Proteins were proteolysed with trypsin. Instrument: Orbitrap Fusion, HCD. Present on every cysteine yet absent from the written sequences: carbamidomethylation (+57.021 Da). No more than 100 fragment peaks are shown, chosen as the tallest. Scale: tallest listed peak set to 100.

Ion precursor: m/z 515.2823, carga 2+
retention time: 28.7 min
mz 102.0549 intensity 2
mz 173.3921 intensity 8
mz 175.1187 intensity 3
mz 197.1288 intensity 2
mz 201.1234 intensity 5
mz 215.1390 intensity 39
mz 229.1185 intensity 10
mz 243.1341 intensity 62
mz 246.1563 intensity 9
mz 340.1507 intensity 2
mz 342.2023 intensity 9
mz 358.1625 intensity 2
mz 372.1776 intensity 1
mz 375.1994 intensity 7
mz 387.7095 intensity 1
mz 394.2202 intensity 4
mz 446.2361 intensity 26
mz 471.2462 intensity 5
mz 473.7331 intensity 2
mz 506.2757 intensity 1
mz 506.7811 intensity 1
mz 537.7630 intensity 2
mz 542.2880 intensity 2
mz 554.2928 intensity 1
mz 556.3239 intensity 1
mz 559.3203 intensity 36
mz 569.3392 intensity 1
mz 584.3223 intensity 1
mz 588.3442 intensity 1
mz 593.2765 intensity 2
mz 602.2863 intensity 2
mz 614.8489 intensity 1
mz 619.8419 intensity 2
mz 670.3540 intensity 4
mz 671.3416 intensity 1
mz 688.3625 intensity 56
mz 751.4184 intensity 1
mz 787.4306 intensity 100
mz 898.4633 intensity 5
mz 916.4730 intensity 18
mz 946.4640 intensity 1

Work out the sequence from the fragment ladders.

Precursor (2+) at m/z 515.2823: neutral mass 1028.550 Da.

y-ion series, C-terminus onward, starting at 19.018 (water plus a proton):
y1 175.1187: +156.1009 = R
y2 246.1563: +71.0376 = A
y3 375.1994: +129.0431 = maybe E
y4 446.2361: +71.0367 = A
y5 559.3203: +113.0842 = L/I
y6 688.3625: +129.0422 = E
y7 787.4306: +99.0681 = V
y8 916.4730: +129.0424 = E
Last y ion to MH+: 113.08 = L/I

b ladder from the N-terminus, baseline proton = 1.007:
b2 243.1341: +242.1268 = a gap consistent with E + L/I, or K + N
b3 342.2023: +99.0682 = V
b4 471.2462: +129.0439 = E

That gives LEVELA[129.0431 Da]AR; these steps do not settle the rest. L = Leu or Ile.

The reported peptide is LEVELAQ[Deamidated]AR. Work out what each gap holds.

Q[Deamidated] accounts for the 129.0431 gap (calc. 129.043).
The peptide's calculated mass is 1028.550 Da.

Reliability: 99%
Annotation:
mz,ion
175.1187,y1 +R
246.1563,y2 +A
375.1994,y3 +Q[Deamidated]
446.2361,y4 +A
559.3203,y5 +L
688.3625,y6 +E
787.4306,y7 +V
394.2202,y7 2+
916.4730,y8 +E
243.1341,b2 +LE
342.2023,b3 +V
471.2462,b4 +E
542.2880,y5-NH3
670.3540,y6-H2O
671.3416,y6-NH3
898.4633,y8-H2O
215.1390,a2
506.2757,precursor-H2O 2+
201.1234,int EV-CO
229.1185,int EV
340.1507,int EVE-H2O
358.1625,int EVE
102.0549,E immonium